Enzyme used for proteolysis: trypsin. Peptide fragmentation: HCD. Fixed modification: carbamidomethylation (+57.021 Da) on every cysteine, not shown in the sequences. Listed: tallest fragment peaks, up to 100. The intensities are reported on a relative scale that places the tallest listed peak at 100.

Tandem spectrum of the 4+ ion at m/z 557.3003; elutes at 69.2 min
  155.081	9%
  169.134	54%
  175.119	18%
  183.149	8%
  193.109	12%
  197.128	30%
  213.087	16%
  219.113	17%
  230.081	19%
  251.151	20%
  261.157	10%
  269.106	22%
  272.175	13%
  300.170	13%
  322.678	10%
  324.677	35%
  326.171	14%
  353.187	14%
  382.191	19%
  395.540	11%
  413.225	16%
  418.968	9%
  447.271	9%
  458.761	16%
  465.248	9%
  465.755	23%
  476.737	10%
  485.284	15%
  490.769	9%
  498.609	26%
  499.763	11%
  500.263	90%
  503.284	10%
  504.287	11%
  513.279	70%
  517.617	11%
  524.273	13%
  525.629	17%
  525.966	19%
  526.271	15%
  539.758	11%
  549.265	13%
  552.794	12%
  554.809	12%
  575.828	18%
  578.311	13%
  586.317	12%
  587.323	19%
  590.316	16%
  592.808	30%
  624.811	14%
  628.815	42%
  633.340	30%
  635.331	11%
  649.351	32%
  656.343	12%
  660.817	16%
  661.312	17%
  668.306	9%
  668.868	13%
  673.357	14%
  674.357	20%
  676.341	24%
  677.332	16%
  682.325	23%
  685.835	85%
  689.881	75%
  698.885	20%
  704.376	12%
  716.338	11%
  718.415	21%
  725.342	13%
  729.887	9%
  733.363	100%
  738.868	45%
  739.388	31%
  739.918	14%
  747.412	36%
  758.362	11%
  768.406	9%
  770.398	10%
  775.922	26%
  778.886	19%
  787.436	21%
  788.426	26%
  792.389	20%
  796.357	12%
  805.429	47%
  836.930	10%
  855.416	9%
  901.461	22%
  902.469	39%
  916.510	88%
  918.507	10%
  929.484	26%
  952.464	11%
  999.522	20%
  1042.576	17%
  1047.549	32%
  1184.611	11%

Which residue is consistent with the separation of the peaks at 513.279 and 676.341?
The step is 163.062; tyrosine (Y) has residue mass 163.063 and matches it.

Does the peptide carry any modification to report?
No modification to report.

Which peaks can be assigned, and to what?
382.191 [internal LHM] | 395.540 [y10+++] | 447.271 [internal PVLH] | 458.761 [y8++] | 465.248 [b8++] | 485.284 [a4+] | 498.609 [y13+++] | 503.284 [y4+] | 513.279 [b4+] | 517.617 [y14+++] | 552.794 [prec-H2O++++] | 578.311 [internal PVLHM] | 590.316 [b10++] | 592.808 [y10++] | 649.351 [y11++] | 676.341 [b5+] | 689.881 [y12-H2O++] | 698.885 [y12++] | 716.338 [b6-NH3+] | 718.415 [y6+] | 733.363 [b6+] | 747.412 [y13++] | 775.922 [y14++] | 916.510 [y8+] | 929.484 [b8+] | 1042.576 [b9+] | 1047.549 [y9+] | 1184.611 [y10+]

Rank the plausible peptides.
{"LRNEYGPVLHMPTSKENLK": "firm"}

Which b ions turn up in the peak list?
b4, b5, b6, b8, b9 and b10.

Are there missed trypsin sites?
The chain stayed uncut after R2 and K15, which makes 2.